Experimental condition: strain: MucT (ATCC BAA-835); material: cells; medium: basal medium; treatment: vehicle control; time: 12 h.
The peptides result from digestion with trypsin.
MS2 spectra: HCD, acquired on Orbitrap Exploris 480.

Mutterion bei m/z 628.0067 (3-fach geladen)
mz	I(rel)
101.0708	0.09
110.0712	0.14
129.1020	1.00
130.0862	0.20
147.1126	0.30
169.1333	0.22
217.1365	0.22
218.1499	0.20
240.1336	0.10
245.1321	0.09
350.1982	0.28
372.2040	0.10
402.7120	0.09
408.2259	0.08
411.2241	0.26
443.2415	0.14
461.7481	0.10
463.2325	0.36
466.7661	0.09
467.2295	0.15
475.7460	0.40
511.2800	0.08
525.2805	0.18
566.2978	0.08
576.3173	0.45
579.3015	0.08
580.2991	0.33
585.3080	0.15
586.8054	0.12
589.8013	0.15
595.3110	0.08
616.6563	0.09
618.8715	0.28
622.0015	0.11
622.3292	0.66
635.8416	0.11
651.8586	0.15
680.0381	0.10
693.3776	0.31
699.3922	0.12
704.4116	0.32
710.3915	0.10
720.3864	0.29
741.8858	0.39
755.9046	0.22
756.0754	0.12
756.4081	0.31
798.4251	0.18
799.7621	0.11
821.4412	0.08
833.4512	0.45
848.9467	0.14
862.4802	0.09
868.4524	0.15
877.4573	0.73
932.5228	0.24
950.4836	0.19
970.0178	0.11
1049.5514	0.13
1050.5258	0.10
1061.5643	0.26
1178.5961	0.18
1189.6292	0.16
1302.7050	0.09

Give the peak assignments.
y1 +K = 147.1126, y2 +A = 218.1499, y5 +GGM = 463.2325, y6 +L = 576.3173, y7 +K = 704.4116, y8 +E = 833.4512, y9 +V = 932.5228, y9++ = 466.7661, y10 +E = 1061.5643, y11 +Q = 1189.6292, y11++ = 595.3110, y12 +L = 1302.7050, y12++ = 651.8586, y13++ +H = 720.3864, y14++ +A = 755.9046, y15++ +W = 848.9467, y15+++ = 566.2978, y16++ +G = 877.4573, y16+++ = 585.3080, b3 +KGW = 372.2040, b4 +A = 443.2415, b5 +H = 580.2991, b6 +L = 693.3776, b7 +Q = 821.4412, b7++ = 411.2241, b8 +E = 950.4836, b8++ = 475.7460, b9 +V = 1049.5514, b9++ = 525.2805, b10 +E = 1178.5961, b10++ = 589.8013, b12++ +KL = 710.3915, b16++ = 868.4524, y1-H2O = 129.1020, y1-NH3 = 130.0862, y8-H2O++ = 408.2259, y11-NH3++ = 586.8054, b7-NH3++ = 402.7120, b8-NH3++ = 467.2295, prec-H2O+++ = 622.0015, prec-NH3+++ = 622.3292, Q immonium = 101.0708, H immonium = 110.0712, y14++ M+1 = 756.4081

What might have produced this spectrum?
KGWAHLQEVEKLGGMAK (99%)